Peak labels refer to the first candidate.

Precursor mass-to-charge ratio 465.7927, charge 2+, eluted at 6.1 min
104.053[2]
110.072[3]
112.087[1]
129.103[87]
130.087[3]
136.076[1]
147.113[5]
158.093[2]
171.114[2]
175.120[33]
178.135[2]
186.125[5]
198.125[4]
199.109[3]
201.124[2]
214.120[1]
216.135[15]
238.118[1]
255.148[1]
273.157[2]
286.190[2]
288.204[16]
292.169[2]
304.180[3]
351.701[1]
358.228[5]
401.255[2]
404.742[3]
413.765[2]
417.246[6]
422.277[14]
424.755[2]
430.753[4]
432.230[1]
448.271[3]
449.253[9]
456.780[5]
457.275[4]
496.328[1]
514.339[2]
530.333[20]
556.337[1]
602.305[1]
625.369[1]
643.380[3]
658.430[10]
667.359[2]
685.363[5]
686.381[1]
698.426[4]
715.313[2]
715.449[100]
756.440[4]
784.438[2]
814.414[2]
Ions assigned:
immonium R-17: 112.087
y1-17: 158.093
y1: 175.120
int(KG): 186.125
b2-18: 198.125
b2-17: 199.109
b2: 216.135
b3-18: 255.148
b3: 273.157
y2: 288.204
y6^2: 358.228
b4: 401.255
y7-17^2: 413.765
y3: 417.246
y7^2: 422.277
p-17^2: 457.275
b5-18: 496.328
b5: 514.339
y4: 530.333
b6-18: 625.369
b6: 643.380
y5: 658.430
y6-17: 698.426
y6: 715.449
Suggested sequence: SKGKLELR - 0.99
Mods: none
Chemical formula: C40H75N13O12
Monoisotopic mass: 929.5658 Da
Bonds covered: 7 of 7
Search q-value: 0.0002
From protein: Nitrate reductase (DEACI_1356, A0A8S0VWC2)
Location: 70-77
Taxon: Acididesulfobacillus acetoxydans

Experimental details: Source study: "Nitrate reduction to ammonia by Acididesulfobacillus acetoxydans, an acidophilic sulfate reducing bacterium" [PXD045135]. The sample was sourced from Acididesulfobacillus acetoxydans. Recorded for this sample: strain: DSM 29876; material: cells; medium: anoxic basal medium with glycerol and yeast extract; time: mid-exponential phase; treatment: nitrate as electron acceptor (20 mM nitrate). Enzyme: trypsin. Data were collected with HCD fragmentation on Orbitrap Exploris 480.